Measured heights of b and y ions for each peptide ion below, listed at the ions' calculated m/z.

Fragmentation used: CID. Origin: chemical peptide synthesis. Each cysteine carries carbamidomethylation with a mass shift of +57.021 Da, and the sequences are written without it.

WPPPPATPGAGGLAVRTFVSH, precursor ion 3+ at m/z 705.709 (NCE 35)
peak(243.109, 1) (y(2)); peak(245.126, 1) (y(4)++); peak(284.139, 3) (b(2)); peak(342.177, 1) (y(3)); peak(373.701, 1) (y(6)++)
peak(381.192, 1) (b(3)); peak(423.235, 1) (y(7)++); peak(458.754, 1) (y(8)++); peak(478.245, 1) (b(4)); peak(489.246, 1) (y(4))
peak(515.296, 1) (y(9)++); peak(543.806, 1) (y(10)++); peak(572.317, 1) (y(11)++); peak(575.298, 1) (b(5)); peak(590.293, 1) (y(5))
peak(636.346, 1) (y(13)++); peak(646.335, 1) (b(6)); peak(684.873, 3) (y(14)++); peak(735.397, 1) (y(15)++); peak(746.394, 1) (y(6))
peak(747.382, 1) (b(7)); peak(763.417, 1) (b(16)++); peak(770.915, 1) (y(16)++); peak(813.941, 1) (b(17)++); peak(819.442, 6) (y(17)++)
peak(844.435, 1) (b(8)); peak(845.463, 1) (y(7)); peak(867.968, 10) (y(18)++); peak(887.475, 2) (b(18)++); peak(901.457, 1) (b(9))
peak(916.494, 100) (y(19)++); peak(916.500, 100) (y(8)); peak(937.010, 2) (b(19)++); peak(965.021, 2) (y(20)++); peak(972.494, 2) (b(10))
peak(980.526, 3) (b(20)++); peak(1029.515, 1) (b(11)); peak(1029.584, 1) (y(9)); peak(1086.537, 1) (b(12)); peak(1086.605, 1) (y(10))
peak(1143.627, 1) (y(11)); peak(1199.621, 1) (b(13)); peak(1214.664, 1) (y(12)); peak(1270.658, 1) (b(14)); peak(1271.686, 1) (y(13))
peak(1368.738, 1) (y(14)); peak(1369.726, 1) (b(15)); peak(1469.786, 1) (y(15)); peak(1540.823, 1) (y(16)); peak(1637.876, 1) (y(17))

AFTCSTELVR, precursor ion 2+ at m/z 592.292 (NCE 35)
peak(175.119, 7) (y(1)); peak(219.113, 6) (b(2)); peak(274.187, 7) (y(2)); peak(309.184, 1) (y(5)++); peak(320.160, 10) (b(3))
peak(387.271, 9) (y(3)); peak(432.716, 1) (y(7)++); peak(480.191, 19) (b(4)); peak(483.240, 100) (y(8)++); peak(516.314, 13) (y(4))
peak(556.774, 8) (y(9)++); peak(567.223, 6) (b(5)); peak(617.362, 15) (y(5)); peak(668.271, 16) (b(6)); peak(704.394, 22) (y(6))
peak(797.313, 4) (b(7)); peak(864.424, 26) (y(7)); peak(910.398, 8) (b(8)); peak(965.472, 32) (y(8)); peak(1009.466, 15) (b(9))
peak(1112.541, 1) (y(9))

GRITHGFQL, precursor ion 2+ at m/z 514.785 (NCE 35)
peak(214.130, 1) (b(2)); peak(260.160, 9) (y(2)); peak(283.164, 1) (b(5)++); peak(301.158, 1) (y(5)++); peak(311.675, 4) (b(6)++)
peak(327.214, 4) (b(3)); peak(351.682, 1) (y(6)++); peak(385.209, 18) (b(7)++); peak(407.229, 3) (y(3)); peak(408.224, 3) (y(7)++)
peak(428.262, 6) (b(4)); peak(449.238, 100) (b(8)++); peak(486.275, 21) (y(8)++); peak(565.320, 17) (b(5)); peak(601.309, 4) (y(5))
peak(622.342, 6) (b(6)); peak(702.357, 2) (y(6)); peak(769.410, 29) (b(7)); peak(815.441, 2) (y(7)); peak(897.469, 8) (b(8))
peak(971.542, 1) (y(8))

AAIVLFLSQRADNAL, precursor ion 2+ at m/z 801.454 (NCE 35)
peak(256.166, 1) (b(3)); peak(317.182, 1) (y(3)); peak(355.234, 1) (b(4)); peak(394.206, 1) (y(7)++); peak(432.209, 2) (y(4))
peak(468.318, 2) (b(5)); peak(494.265, 1) (y(9)++); peak(503.246, 2) (y(5)); peak(550.335, 5) (b(10)++); peak(585.853, 3) (b(11)++)
peak(615.386, 5) (b(6)); peak(624.341, 1) (y(11)++); peak(643.367, 7) (b(12)++); peak(659.347, 4) (y(6)); peak(700.388, 35) (b(13)++)
peak(728.471, 9) (b(7)); peak(730.417, 1) (y(13)++); peak(735.907, 100) (b(14)++); peak(787.406, 3) (y(7)); peak(815.503, 2) (b(8))
peak(874.438, 6) (y(8)); peak(943.561, 3) (b(9)); peak(987.522, 2) (y(9)); peak(1099.662, 11) (b(10)); peak(1134.590, 2) (y(10))
peak(1170.699, 10) (b(11)); peak(1247.674, 1) (y(11)); peak(1285.726, 5) (b(12)); peak(1399.769, 2) (b(13)); peak(1459.827, 1) (y(13))
peak(1470.806, 1) (b(14))